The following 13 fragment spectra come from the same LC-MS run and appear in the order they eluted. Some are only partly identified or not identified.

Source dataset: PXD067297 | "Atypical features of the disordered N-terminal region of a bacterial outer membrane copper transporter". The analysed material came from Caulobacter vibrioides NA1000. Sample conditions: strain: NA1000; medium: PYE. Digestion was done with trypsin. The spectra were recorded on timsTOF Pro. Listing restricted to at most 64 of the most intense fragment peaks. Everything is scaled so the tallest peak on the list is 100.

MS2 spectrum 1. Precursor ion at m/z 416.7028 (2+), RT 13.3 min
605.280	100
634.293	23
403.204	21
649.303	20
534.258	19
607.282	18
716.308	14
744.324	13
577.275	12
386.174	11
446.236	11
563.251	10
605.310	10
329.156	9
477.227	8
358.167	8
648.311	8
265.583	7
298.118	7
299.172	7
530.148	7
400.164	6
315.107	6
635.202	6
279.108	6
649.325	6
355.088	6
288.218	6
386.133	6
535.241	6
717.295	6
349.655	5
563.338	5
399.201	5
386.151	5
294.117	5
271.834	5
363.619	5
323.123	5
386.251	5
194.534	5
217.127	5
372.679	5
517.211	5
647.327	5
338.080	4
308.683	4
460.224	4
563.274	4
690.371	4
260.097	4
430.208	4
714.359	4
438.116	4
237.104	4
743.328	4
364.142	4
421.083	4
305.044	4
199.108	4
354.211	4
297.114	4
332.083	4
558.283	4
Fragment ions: -
Rank 1: none found

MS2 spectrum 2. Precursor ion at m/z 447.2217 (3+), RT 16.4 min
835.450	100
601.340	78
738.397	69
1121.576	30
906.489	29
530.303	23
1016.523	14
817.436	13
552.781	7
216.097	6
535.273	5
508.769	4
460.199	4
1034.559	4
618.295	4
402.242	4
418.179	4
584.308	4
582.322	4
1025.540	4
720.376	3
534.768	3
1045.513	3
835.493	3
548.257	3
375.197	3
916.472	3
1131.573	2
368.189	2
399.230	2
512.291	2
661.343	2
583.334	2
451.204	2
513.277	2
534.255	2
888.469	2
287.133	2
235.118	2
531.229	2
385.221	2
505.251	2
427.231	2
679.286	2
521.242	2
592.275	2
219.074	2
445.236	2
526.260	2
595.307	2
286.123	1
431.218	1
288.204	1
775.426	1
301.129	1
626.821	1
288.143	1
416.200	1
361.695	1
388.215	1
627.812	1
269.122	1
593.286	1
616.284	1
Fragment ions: y2 +LR at 288.204, y3 +N at 402.242, y4 +Q at 530.303, y5 +A at 601.340, y6 +H at 738.397, y7 +P at 835.450, y8 +A at 906.489, y10 +SQ at 1121.576, y3-NH3 at 385.221, y4-H2O at 512.291, y4-NH3 at 513.277, y5-NH3 at 584.308, y8-NH3²⁺ at 445.236, y10-NH3²⁺ at 552.781, y11-NH3²⁺ at 618.295, internal SQ at 216.097, internal PH at 235.118, internal SQA-H2O at 269.122, internal SQA at 287.133, internal AQNL at 427.231, internal HAQN at 451.204, internal PHAQN at 548.257, internal PHAQNL at 661.343
Rank 1: SMSQAPHAQNLR
Estimated confidence: confident
Not ruled out: none
Elemental formula: C54H90N20O18S; Order not shown by the fragments: S1-M2, S3-Q4, L11-R12

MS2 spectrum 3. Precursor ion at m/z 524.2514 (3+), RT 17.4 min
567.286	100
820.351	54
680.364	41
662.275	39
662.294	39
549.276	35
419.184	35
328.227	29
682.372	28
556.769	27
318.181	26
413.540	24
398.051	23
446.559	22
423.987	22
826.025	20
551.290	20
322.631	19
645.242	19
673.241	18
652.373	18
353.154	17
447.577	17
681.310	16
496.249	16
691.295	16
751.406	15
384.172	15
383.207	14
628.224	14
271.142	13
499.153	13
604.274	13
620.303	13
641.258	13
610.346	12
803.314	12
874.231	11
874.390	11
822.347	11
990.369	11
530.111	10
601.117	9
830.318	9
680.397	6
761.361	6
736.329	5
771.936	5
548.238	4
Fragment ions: y3 +DRE at 419.184, y4 +E at 548.238, y5 +N at 662.275, y7 +SA at 820.351, b5 at 496.249, b6 +A at 567.286, b7 +I at 680.364, b8 +A at 751.406, y5-NH3 at 645.242, y5-H2O²⁺ at 322.631, y7-NH3 at 803.314, b6-H2O at 549.276, a7 at 652.373, internal HGSA at 353.154
Rank 1: TLHGSAIASANEDRE
Estimated confidence: confident
Not ruled out: none
Elemental formula: C63H103N21O26; Order not shown by the fragments: T1-S5, S9-A10, D13-E15

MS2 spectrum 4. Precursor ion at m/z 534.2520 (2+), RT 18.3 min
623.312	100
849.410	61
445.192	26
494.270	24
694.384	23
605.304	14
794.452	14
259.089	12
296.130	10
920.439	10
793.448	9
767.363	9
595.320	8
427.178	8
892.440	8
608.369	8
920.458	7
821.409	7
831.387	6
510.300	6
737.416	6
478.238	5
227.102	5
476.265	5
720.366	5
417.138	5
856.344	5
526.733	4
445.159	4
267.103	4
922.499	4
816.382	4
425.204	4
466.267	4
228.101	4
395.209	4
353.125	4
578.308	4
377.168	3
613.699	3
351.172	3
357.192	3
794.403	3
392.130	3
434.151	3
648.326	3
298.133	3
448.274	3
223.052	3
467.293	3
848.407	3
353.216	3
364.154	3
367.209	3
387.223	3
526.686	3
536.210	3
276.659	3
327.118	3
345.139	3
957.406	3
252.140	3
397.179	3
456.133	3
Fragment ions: y4 at 445.192, b3 +HGT at 296.130, b4 +V at 395.209, b5 +V at 494.270, b6 +E at 623.312, b7 +P at 720.366, b8 +E at 849.410, b8²⁺ at 425.204, b9 +A at 920.439, y4-H2O at 427.178, b5-H2O at 476.265, b6-H2O at 605.304, b8-H2O at 831.387, a4 at 367.209, a6 at 595.320, a8 at 821.409, internal EP at 227.102
Rank 1: HGTVVEPEAE
Estimated confidence: confident
Not ruled out: none
Elemental formula: C45H70N12O18; Order not shown by the fragments: H1-T3

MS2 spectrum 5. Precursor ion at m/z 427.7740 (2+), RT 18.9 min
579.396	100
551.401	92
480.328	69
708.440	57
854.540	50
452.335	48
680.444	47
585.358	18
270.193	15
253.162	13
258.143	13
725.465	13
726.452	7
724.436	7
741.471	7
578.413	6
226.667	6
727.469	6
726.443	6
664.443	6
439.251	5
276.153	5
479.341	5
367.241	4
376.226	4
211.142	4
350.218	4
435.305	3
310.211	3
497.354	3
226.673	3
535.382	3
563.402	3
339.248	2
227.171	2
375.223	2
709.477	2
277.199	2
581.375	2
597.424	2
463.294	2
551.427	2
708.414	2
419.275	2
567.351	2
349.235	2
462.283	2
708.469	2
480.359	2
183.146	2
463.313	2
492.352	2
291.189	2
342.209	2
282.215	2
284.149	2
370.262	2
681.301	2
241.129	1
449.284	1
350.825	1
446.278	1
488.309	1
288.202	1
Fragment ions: y2 +EK at 276.153, y3 +V at 375.223, y4 +I at 488.309, y5 +P at 585.358, y6 +R at 741.471, b2 +LR at 270.193, b3 +P at 367.241, b4 +I at 480.328, b5 +V at 579.396, b6 +E at 708.440, y2-H2O at 258.143, y5-H2O at 567.351, y6-NH3 at 724.436, b2-NH3 at 253.162, b3-H2O at 349.235, b3-NH3 at 350.218, b4-NH3 at 463.294, a3 at 339.248, a4 at 452.335, a5 at 551.401, a6 at 680.444, parent at 854.540, internal PI at 211.142, internal PIV at 310.211, internal PIVE at 439.251
Rank 1: LRPIVEK
Estimated confidence: confident
Not ruled out: none
Elemental formula: C39H71N11O10; Order not shown by the fragments: none

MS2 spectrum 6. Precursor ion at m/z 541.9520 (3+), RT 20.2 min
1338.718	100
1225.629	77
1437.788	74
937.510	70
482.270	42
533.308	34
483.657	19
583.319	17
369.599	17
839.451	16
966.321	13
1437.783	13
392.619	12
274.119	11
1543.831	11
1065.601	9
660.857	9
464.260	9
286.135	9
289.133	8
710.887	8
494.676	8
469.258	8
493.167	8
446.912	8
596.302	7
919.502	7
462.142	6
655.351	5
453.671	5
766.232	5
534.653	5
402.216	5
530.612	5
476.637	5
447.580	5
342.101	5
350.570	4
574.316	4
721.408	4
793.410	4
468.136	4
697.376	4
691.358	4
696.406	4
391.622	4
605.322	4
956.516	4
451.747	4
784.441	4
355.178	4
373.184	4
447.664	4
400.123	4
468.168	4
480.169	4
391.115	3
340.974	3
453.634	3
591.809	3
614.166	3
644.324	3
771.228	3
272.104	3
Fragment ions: y4 at 482.270, y5 +T at 583.319, y6 +I at 696.406, y9 +PGS at 937.510, y9²⁺ at 469.258, y10 +K at 1065.601, y10²⁺ at 533.308, y11 +C[+57.0215] at 1225.629, y12 +L at 1338.718, y12³⁺ at 446.912, y13 +V at 1437.788, b3 +GQ[+0.9840]V at 286.135, y4-H2O at 464.260, y9-H2O at 919.502, y12-H2O²⁺ at 660.857, y13-NH3²⁺ at 710.887, internal C[+57.0215]K at 289.133, internal LC[+57.0215]K at 402.216
Rank 1: GQ[+0.9840]VLC[+57.0215]KPGSITPHTK
Estimated confidence: fairly confident
Not ruled out: none
Elemental formula: C70H118N20O22S; Order not shown by the fragments: G1-Q2, P7-S9, P12-K15

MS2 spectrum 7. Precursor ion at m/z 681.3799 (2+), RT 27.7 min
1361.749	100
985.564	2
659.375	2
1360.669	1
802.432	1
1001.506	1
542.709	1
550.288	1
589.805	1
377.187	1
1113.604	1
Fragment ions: b3 +GYR at 377.187, b9 at 985.564, parent at 1361.749
Rank 1: GYRPVVVTLSDR
Estimated confidence: tentative
Not ruled out: none

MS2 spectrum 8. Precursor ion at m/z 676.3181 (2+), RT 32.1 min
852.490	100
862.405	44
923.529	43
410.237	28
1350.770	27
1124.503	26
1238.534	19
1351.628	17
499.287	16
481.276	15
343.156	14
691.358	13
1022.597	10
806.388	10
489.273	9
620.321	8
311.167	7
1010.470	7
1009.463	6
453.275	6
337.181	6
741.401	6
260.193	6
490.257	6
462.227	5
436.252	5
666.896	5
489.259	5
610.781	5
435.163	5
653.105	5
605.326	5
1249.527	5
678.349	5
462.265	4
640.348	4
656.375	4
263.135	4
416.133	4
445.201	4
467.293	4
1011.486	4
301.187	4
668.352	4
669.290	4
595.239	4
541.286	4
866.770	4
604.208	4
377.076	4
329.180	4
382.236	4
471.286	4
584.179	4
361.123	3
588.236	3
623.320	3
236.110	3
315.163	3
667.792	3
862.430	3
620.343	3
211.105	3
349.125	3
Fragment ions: y2 +LK at 260.193, y4 +ND at 489.273, y6 +AM at 691.358, y8 +GN at 862.405, y9 +F at 1009.463, y10 +D at 1124.503, y11 +N at 1238.534, b3 +IND at 343.156, y11-H2O²⁺ at 610.781, b2-NH3 at 211.105, a3 at 315.163, parent-NH3²⁺ at 667.792, parent at 1351.628, y9+i at 1010.470
Rank 1: INDFGNAMNDLK
Estimated confidence: confident
Not ruled out: none
Elemental formula: C57H90N16O20S; Order not shown by the fragments: G5-N6, A7-M8, N9-D10, L11-K12

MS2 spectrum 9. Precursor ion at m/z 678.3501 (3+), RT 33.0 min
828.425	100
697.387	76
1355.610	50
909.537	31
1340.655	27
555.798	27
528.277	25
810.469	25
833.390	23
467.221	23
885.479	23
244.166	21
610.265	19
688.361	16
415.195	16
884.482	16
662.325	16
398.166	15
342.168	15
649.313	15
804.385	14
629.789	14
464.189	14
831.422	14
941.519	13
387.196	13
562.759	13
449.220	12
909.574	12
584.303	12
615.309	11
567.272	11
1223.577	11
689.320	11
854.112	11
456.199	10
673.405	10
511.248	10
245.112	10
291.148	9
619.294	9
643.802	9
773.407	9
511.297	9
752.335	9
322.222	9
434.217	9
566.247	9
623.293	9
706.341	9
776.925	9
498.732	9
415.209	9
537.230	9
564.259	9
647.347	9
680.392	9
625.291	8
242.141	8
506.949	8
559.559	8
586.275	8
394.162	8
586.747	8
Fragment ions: y2 +PE at 245.112, y5 +KPN at 584.303, y6 +L at 697.387, y7 +I at 810.469, y8 +V at 909.537, b6 at 833.390, b7²⁺ +Y at 498.732, b8²⁺ +Q at 562.759, b9 +V at 1223.577, y5-NH3 at 567.272, internal HYY at 464.189
Rank 1: LQHYYQYQVILKPNPE
Estimated confidence: fairly confident
Not ruled out: none
Elemental formula: C96H141N23O26; Order not shown by the fragments: L1-Q6, K12-N14, P15-E16

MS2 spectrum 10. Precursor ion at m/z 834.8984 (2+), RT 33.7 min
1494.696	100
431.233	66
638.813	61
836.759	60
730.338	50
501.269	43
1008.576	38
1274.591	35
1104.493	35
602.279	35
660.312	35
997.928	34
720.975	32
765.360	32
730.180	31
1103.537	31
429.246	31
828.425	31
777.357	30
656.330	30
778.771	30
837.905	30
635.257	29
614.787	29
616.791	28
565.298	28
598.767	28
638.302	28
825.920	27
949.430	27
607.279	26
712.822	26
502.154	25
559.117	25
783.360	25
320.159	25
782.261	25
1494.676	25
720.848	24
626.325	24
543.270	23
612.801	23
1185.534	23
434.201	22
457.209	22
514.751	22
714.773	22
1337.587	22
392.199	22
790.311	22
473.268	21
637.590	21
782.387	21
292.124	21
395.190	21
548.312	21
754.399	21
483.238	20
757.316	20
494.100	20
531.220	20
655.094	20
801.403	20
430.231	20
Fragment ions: y4 at 395.190, y6 +VA at 565.298, b5 at 430.231, b6 +A at 501.269, b9 +ATQ at 801.403, b12 +DGM at 1104.493, b14 +VA at 1274.591, b16 +YG at 1494.696, b13-H2O at 1185.534, a6 at 473.268
Rank 1: TATGVAATQDGMVAYGVG
Estimated confidence: leaning
Not ruled out: none

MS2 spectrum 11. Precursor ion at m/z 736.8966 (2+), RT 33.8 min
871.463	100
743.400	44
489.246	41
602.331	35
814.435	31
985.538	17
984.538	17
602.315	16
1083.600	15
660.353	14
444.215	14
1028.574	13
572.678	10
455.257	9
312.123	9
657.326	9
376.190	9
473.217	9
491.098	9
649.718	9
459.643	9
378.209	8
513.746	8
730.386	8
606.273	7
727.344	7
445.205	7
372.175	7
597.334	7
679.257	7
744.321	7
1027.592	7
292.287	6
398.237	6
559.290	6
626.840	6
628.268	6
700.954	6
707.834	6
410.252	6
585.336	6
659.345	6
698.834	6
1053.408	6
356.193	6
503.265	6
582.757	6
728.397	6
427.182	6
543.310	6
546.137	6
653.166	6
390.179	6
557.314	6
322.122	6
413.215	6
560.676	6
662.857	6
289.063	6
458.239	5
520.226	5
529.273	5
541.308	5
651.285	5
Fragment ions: y7 at 743.400, y8 +A at 814.435, y9 +G at 871.463, y10 +I at 984.538, y11 +V at 1083.600, b4 at 390.179, b5 +V at 489.246, b6 +I at 602.331, b7 +G at 659.345, b8 +A at 730.386, y12-H2O²⁺ at 597.334, parent-NH3²⁺ at 728.397, internal GQVI at 398.237, y10+i at 985.538
Rank 1: FGGQVIGAPDVTGVR
Estimated confidence: fairly confident
Not ruled out: none
Elemental formula: C65H105N19O20; Order not shown by the fragments: F1-Q4, P9-R15

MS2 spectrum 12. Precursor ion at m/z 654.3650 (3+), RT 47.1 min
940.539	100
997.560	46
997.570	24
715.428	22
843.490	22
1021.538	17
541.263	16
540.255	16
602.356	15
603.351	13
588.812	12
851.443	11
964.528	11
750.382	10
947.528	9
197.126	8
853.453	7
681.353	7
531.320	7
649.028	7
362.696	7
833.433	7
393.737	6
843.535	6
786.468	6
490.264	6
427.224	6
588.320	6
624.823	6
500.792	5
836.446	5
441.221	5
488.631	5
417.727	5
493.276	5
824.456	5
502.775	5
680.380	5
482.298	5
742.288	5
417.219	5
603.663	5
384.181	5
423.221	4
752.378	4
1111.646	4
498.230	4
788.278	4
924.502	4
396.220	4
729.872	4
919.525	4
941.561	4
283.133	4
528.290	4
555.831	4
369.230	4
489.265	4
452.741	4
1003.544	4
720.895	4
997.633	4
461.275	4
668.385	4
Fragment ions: y5 at 531.320, y6 +A at 602.356, y7 +L at 715.428, y8 +A at 786.468, y8²⁺ at 393.737, y9 +G at 843.490, y10 +P at 940.539, y11 +G at 997.570, y12²⁺ +I at 555.831, b5 at 540.255, b8 +PLT at 851.443, b9 +I at 964.528, b10 +G at 1021.538, b12²⁺ +PG at 588.320, b14²⁺ +AL at 680.380, b8-H2O at 833.433, b8-H2O²⁺ at 417.219, b10-H2O at 1003.544, internal PLTIG at 482.298
Rank 1: VMTHAPLTIGPGALAAEALK
Estimated confidence: fairly confident
Not ruled out: none
Elemental formula: C88H149N23O25S; Order not shown by the fragments: V1-A5, P6-T8, A16-K20

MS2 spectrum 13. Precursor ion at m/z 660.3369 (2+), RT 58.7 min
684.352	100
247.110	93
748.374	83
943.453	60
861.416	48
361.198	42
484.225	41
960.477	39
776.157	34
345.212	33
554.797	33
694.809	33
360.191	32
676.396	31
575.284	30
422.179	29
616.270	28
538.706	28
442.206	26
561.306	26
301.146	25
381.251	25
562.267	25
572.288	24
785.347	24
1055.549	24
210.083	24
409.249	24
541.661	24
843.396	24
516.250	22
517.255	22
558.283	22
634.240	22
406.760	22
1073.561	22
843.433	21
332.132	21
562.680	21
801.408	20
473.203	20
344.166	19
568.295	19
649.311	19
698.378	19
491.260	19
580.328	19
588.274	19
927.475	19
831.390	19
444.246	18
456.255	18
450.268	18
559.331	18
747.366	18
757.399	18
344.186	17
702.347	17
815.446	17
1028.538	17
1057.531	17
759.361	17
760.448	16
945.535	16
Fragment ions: y2 +PM at 247.110, y3 +L at 360.191, y7 at 801.408, b4 at 301.146, b8 at 747.366, b9 +N at 861.416, b10 +V at 960.477, b11 +L at 1073.561, b7-H2O at 616.270, b9-H2O at 843.396, b10-NH3 at 943.453, b11-H2O at 1055.549
Rank 1: GGVSAFDLNVLPM
Estimated confidence: confident
Not ruled out: none
Elemental formula: C59H94N14O18S; Order not shown by the fragments: G1-S4, A5-F6, D7-L8, P12-M13